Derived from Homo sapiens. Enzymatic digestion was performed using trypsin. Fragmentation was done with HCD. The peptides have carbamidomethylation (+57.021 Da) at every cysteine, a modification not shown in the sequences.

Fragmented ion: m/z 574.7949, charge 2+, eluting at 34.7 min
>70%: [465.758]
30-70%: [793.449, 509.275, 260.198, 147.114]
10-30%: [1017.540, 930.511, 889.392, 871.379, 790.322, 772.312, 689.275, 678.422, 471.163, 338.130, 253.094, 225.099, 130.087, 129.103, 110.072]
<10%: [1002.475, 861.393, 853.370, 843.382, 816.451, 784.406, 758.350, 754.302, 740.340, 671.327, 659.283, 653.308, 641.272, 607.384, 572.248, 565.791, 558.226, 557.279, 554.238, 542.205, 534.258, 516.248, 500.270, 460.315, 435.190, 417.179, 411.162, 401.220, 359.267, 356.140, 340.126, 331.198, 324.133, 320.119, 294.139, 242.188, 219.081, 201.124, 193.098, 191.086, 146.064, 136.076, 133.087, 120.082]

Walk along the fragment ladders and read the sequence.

The 2+ precursor ion, m/z 574.7949, has neutral mass 1147.575 Da.

y fragments, read from the C-terminus, starting with one water and one proton (19.018):
y1 147.114: +128.096 = K
y2 260.198: +113.084 = L/I
y3 359.267: +99.069 = V
y4 460.315: +101.048 = T
y5 607.384: +147.069 = F
y6 678.422: +71.038 = A
y7 793.449: +115.027 = D
y8 930.511: +137.062 = H
y9 1017.540: +87.029 = S
Final y -> MH+: 131.04 = M

b ions, from the N-terminus, starting at a proton (1.007):
b2 219.081: +218.074 = a gap, perhaps A + M(+15.99), or M + S
b3 356.140: +137.059 = H
b4 471.163: +115.023 = D
b5 542.205: +71.042 = A
b6 689.275: +147.070 = F
b7 790.322: +101.047 = T
b8 889.392: +99.070 = V
b9 1002.475: +113.083 = L/I
From the end of the b ladder to the whole peptide (MH+, less water): 128.10 = K

MSHDAFTVIK is the matched peptide, and its calculated mass is 1147.570 Da. Caveat: nothing in these steps tells L from I.

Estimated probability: 99%
Assignments:
* 110.072 = imm. H
* 120.082 = imm. F
* 129.103 = y1-18
* 130.087 = y1-17
* 147.114 = y1
* 191.086 = a2
* 201.124 = internal-TV
* 219.081 = b2
* 225.099 = internal-SH
* 242.188 = y2-18
* 253.094 = internal-HD
* 260.198 = y2
* 324.133 = internal-HDA
* 331.198 = y6-17^2
* 338.130 = b3-18
* 340.126 = internal-SHD
* 356.140 = b3
* 359.267 = y3
* 411.162 = internal-SHDA
* 435.190 = internal-DAFT
* 460.315 = y4
* 465.758 = y8^2
* 471.163 = b4
* 500.270 = y9-18^2
* 509.275 = y9^2
* 542.205 = b5
* 565.791 = p-18^2
* 607.384 = y5
* 678.422 = y6
* 689.275 = b6
* 772.312 = b7-18
* 790.322 = b7
* 793.449 = y7
* 861.393 = a8
* 871.379 = b8-18
* 889.392 = b8
* 930.511 = y8
* 1002.475 = b9
* 1017.540 = y9